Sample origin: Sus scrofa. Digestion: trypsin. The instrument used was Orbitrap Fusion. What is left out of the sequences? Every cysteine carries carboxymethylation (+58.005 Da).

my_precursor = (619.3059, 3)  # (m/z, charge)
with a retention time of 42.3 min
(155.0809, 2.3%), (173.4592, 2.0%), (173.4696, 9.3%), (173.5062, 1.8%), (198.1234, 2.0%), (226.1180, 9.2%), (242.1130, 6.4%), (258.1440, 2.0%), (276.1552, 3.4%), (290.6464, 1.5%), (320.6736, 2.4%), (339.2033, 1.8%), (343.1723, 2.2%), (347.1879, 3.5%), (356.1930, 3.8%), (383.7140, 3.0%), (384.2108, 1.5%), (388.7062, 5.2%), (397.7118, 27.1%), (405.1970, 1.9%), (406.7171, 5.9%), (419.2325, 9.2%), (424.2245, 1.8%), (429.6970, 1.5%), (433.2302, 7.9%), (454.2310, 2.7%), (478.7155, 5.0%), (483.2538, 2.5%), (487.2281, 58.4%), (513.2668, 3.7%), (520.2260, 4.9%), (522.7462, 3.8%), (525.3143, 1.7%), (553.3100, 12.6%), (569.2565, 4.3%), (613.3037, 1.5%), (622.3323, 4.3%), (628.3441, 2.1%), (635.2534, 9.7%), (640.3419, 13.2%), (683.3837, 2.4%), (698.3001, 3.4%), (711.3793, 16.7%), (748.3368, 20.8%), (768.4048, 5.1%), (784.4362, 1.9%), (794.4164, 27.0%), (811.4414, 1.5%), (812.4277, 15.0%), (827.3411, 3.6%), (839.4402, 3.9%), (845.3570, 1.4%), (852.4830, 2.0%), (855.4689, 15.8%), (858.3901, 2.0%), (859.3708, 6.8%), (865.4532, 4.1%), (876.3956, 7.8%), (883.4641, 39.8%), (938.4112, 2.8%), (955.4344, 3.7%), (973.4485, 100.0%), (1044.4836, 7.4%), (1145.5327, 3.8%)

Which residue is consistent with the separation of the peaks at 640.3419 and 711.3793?
Delta = 71.0374; match: alanine (A) (residue mass 71.0371).

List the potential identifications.
DRAPLSATAPQLDDEEK (very strong, 99%)

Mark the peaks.
m/z 198.1234: int PQ-CO
m/z 226.1180: int PQ
m/z 258.1440: y2-H2O
m/z 276.1552: y2
m/z 320.6736: b6++
m/z 339.2033: int PQL
m/z 343.1723: b3
m/z 347.1879: b7-H2O++
m/z 356.1930: b7++
m/z 397.7118: b8-H2O++
m/z 405.1970: y3
m/z 406.7171: b8++
m/z 429.6970: y7-H2O++
m/z 433.2302: b9-H2O++
m/z 454.2310: int PQLD
m/z 478.7155: y8-NH3++
m/z 487.2281: y8++
m/z 520.2260: y4
m/z 522.7462: y9++
m/z 525.3143: a5
m/z 553.3100: b5
m/z 569.2565: int PQLDD
m/z 613.3037: parent-H2O+++
m/z 622.3323: b6-H2O
m/z 635.2534: y5
m/z 640.3419: b6
m/z 683.3837: a7
m/z 698.3001: int PQLDDE
m/z 711.3793: b7
m/z 748.3368: y6
m/z 784.4362: a8
m/z 794.4164: b8-H2O
m/z 812.4277: b8
m/z 855.4689: a9
m/z 858.3901: y7-H2O
m/z 859.3708: y7-NH3
m/z 865.4532: b9-H2O
m/z 876.3956: y7
m/z 883.4641: b9
m/z 955.4344: y8-H2O
m/z 973.4485: y8
m/z 1044.4836: y9
m/z 1145.5327: y10

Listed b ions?
b3, b5, b6, b7, b8 and b9.